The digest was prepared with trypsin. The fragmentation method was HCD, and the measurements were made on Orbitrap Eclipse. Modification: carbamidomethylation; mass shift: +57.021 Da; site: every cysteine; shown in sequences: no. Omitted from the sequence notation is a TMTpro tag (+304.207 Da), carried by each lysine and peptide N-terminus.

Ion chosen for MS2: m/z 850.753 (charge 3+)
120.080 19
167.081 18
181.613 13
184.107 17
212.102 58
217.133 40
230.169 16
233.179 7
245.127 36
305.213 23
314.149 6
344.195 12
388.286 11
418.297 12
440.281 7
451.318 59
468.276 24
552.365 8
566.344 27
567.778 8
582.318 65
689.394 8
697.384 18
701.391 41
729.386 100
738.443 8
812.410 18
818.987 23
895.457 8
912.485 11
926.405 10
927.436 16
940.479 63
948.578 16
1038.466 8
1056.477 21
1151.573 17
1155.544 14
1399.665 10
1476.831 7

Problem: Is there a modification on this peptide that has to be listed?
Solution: No modifications to list.

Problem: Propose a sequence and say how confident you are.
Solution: YNFPNPNPFVEDDMDK
Confidence: 99%

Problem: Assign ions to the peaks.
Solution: 120.080 is Imm-F, 184.107 is int PN-CO, 212.102 is int PN, 217.133 is int FP-CO, 245.127 is int FP, 305.213 is whole tag, 344.195 is int PFV, 440.281 is a1, 451.318 is y1, 468.276 is b1, 566.344 is y2, 582.318 is b2, 697.384 is y3, 701.391 is a3, 729.386 is b3, 812.410 is y4, 912.485 is a5, 927.436 is y5, 940.479 is b5, 1038.466 is y6-H2O, 1056.477 is y6, 1151.573 is b7, 1155.544 is y7, 1399.665 is y9

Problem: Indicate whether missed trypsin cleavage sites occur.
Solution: It has none.